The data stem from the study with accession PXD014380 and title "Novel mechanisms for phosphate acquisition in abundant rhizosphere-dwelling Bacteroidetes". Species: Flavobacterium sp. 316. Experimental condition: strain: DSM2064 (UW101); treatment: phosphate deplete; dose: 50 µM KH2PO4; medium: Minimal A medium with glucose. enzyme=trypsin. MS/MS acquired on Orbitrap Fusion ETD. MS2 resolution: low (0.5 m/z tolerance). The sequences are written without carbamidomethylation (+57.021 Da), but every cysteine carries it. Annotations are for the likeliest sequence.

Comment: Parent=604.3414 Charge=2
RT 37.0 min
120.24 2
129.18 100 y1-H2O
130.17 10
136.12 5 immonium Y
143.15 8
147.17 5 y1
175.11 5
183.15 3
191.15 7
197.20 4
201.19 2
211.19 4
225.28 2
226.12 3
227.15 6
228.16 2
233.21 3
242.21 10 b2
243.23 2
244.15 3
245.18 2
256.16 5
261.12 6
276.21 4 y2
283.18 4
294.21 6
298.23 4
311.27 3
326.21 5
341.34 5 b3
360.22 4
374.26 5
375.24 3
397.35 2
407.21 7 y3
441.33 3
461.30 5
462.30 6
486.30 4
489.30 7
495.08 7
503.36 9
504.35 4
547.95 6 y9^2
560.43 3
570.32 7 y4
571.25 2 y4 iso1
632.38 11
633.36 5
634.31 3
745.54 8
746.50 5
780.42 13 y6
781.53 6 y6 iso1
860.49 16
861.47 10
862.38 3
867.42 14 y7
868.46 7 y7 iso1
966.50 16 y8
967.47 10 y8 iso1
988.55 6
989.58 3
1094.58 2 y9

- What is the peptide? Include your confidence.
  1) IKVSPLYMEK | near certain

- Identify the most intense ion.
  What appears at m/z 129.18 is y1-H2O, namely the last residue (K), charge 1+ after loss of water.